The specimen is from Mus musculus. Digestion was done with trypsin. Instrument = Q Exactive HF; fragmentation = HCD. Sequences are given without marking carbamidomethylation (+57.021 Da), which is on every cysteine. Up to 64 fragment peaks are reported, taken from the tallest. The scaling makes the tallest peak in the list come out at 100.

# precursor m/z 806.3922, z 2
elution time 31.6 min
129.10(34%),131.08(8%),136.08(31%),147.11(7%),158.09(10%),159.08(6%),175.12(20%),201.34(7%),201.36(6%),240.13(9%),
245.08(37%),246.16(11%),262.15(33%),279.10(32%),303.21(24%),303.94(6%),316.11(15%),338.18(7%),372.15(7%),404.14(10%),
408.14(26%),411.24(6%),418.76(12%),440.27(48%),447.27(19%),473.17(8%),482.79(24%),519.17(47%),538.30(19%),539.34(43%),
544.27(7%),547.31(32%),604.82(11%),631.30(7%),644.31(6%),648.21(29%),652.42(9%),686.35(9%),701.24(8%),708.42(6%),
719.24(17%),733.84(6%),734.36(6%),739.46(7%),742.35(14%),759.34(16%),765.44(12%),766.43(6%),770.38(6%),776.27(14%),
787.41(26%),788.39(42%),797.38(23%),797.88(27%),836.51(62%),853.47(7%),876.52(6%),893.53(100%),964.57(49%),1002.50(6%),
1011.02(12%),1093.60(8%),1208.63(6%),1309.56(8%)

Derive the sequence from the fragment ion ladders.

With a charge of 2+, the precursor at m/z 806.3922 amounts to 1610.770 Da as a neutral molecule.

y-ion series, C-terminus onward, starting at 19.018 (water plus a proton):
y1 147.11: +128.09 = K
y2 303.21: +156.10 = R
y3 440.27: +137.06 = H
y4 539.34: +99.07 = V
y5 652.42: +113.08 = L/I
y6 739.46: +87.04 = S
y7 836.51: +97.05 = P
y8 893.53: +57.02 = G
y9 964.57: +71.04 = A
y10 1093.60: +129.03 = E
y11 1208.63: +115.03 = D
Delta (MH+ - last y): 403.15 = an unread stretch

Stepping through the b ions from the N-terminus, beginning from a proton (1.007):
b(n) 404.14: +403.13 = an unread stretch
b(n) 519.17: +115.03 = D
b(n) 648.21: +129.04 = E
b(n) 719.24: +71.03 = A
b(n) 776.27: +57.03 = G
b(n) 1309.56: +533.29 = an unread stretch
Final b -> MH+ less water: 284.21 = tentatively K + R, order unknown

Putting the steps together: <403.13>DEAGPSLVHRK. This is not a full sequence. L stands for leucine or isoleucine, which have the same mass.

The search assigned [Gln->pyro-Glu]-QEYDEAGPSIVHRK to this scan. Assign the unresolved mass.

403.13 Da is [Gln->pyro-Glu]-QEY, whose residues add up to 403.138.
Whole peptide: calculated 1610.769 Da, measured 1610.770.

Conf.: 99%
Marked peaks: y8 893.53; y7 836.51; y9 964.57; y3 440.27; b4 519.17; y4 539.34; int. DE 245.08; y1-H2O 129.10; y10++ 547.31; int. YD 279.10; imm Y 136.08; b5 648.21; parent-NH3++ 797.88; int. EYD 408.14; y2 303.21; y9++ 482.79; parent-H2O++ 797.38; y10-H2O++ 538.30; y8++ 447.27; b6 719.24; int. DEA 316.11; b7 776.27; y7++ 418.76; y11++ 604.82; b3 404.14; y12++ 686.35; y5 652.42; b6-H2O 701.24; b12 1309.56; y10 1093.60; y1 147.11; y6 739.46; y11 1208.63